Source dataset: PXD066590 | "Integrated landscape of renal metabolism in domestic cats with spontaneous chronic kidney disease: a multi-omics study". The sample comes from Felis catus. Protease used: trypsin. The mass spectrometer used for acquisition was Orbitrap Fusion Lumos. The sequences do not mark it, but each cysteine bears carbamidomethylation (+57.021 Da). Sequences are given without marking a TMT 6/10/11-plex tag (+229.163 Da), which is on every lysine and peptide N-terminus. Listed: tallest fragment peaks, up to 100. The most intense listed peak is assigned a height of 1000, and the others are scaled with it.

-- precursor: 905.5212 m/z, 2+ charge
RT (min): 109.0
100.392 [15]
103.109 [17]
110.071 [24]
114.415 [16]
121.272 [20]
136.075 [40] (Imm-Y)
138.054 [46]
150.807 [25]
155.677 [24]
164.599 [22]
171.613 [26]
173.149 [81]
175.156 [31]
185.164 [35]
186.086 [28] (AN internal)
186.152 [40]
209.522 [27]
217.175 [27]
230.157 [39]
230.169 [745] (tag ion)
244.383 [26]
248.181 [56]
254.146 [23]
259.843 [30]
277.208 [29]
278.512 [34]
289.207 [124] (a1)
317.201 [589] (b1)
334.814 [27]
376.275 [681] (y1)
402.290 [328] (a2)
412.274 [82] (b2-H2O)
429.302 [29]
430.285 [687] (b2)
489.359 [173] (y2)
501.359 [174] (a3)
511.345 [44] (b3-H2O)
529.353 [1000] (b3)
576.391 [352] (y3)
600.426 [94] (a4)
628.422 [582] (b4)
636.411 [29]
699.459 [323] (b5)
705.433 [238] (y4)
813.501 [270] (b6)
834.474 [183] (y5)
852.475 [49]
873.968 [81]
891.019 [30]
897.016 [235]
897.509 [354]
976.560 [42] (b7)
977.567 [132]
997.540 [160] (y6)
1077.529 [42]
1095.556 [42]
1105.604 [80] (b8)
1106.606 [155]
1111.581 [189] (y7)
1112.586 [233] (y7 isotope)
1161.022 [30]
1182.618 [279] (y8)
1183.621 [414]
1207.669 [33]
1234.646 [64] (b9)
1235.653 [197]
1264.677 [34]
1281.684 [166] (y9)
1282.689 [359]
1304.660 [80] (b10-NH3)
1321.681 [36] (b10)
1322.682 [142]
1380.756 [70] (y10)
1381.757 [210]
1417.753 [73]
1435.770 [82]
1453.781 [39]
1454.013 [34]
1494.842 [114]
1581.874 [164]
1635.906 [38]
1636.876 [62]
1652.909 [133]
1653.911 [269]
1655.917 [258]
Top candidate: SIVVANYEESIK
Match probability: 0.99
Other possibilities: none close
Mods: only the fixed ones
Elemental formula: C76[13C]8H138N16[15N]2O25
Share of listed intensity explained: 64%
Bonds covered: 11 of 11
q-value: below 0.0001
Protein: 4-hydroxyphenylpyruvate dioxygenase (HPD, A0ABI7Z1G3)
Species: Felis catus
Stretches of unproven order: none